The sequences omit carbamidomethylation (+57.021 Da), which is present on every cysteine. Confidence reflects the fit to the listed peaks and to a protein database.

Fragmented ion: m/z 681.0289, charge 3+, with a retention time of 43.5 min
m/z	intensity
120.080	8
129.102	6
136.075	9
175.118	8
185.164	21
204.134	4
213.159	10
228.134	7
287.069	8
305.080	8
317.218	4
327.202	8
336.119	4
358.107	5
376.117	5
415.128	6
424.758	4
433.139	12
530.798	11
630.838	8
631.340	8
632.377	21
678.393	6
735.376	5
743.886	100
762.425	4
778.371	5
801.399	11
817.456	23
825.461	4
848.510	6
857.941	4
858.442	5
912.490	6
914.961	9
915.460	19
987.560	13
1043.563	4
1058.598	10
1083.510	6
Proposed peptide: VINLDPEAEPDIYGAIRR, 90%
Error: +0.4 ppm; Share of listed intensity explained: 61%; Cleavages seen: 8 of 17; Organism: Prevotella intermedia; Precursor neutral mass: 2040.065 Da; Order not shown by the fragments: V1-I2, P6-E7, A8-E9, P10-D11, I12-R17
Ions assigned: 136.075 (imm(Y)) | 175.118 (y1) | 185.164 (a2) | 213.159 (b2) | 228.134 (internal IN) | 327.202 (b3) | 424.758 (y7(2+)) | 530.798 (y9(2+)) | 630.838 (y11(2+)) | 631.340 (y11(2+)+i) | 735.376 (y13-NH3(2+)) | 743.886 (y13(2+)) | 801.399 (y14(2+)) | 848.510 (y7) | 857.941 (y15(2+)) | 858.442 (y15(2+)+i) | 914.961 (y16(2+)) | 915.460 (y16(2+)+i) | 1043.563 (y9-NH3)

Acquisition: Organism(s): Prevotella intermedia ATCC 25611 = DSM 20706. Sample details: strain: ATCC 25611; medium: brain-heart infusion and tryptic soy broth with hemin, vitamin K and cysteine; time: 24 h growth. Protein cleavage by trypsin. The instrument used was Orbitrap Fusion Lumos.